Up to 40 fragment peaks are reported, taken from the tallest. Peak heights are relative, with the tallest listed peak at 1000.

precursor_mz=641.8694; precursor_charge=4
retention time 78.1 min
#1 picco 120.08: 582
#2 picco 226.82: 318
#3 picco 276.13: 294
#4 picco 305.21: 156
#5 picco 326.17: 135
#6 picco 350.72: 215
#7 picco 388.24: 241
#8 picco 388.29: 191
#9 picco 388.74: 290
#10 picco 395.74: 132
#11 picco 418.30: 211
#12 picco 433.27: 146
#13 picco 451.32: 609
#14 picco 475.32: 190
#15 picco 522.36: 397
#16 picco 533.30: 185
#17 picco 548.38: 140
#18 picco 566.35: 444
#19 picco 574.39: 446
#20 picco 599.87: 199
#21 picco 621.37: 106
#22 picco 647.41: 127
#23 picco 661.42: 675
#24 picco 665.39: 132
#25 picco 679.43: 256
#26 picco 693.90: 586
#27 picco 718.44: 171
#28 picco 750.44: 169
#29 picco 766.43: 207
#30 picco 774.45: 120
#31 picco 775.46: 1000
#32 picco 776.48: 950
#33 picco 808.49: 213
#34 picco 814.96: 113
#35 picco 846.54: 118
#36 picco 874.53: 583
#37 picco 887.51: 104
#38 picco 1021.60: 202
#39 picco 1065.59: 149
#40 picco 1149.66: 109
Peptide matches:
1. [+304.2071]-IGVSFQELGMK[+304.2071]DEAK[+304.2071] 99%
Calculated mass: 2563.4501 Da
Precursor mass error: -0.6 ppm
Matched intensity: 47%
Bond coverage: 13 of 14
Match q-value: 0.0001
Protein: Uncharacterized protein (Bd0635, Q6MQ49)
Species: Bdellovibrio bacteriovorus
Identified fragments:
ion	m/z
immonium F	120.08
int FQ	276.13
whole tag	305.21
b1	418.30
y1	451.32
b2	475.32
y2	522.36
b3	574.39
y5++	599.87
int GMK[+304.2071]	621.37
b4	661.42
y6++	665.39
y7++	693.90
y8++	750.44
y4	766.43
b5	808.49
y9++	814.96
b7	1065.59
Probable co-eluting peptide: [+304.2071]-QLTAGVFQPLDK[+304.2071], 3+, precursor 642.38. Ions: y2 566.35, b3 647.41, y3 679.43, b4 718.44, b5 775.46, y4 776.48, b6 874.53, b7 1021.60, b8 1149.66

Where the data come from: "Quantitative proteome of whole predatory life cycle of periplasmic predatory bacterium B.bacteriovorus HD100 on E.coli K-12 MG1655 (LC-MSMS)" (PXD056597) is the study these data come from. Sampled organism(s): Bdellovibrio bacteriovorus HD100. Conditions of this sample: strain: HD100 and K-12 MG1655; material: cell pellet; genotype: wild type; medium: Ca/HEPES buffer. The protease here was trypsin. Instrument: Orbitrap Fusion Lumos.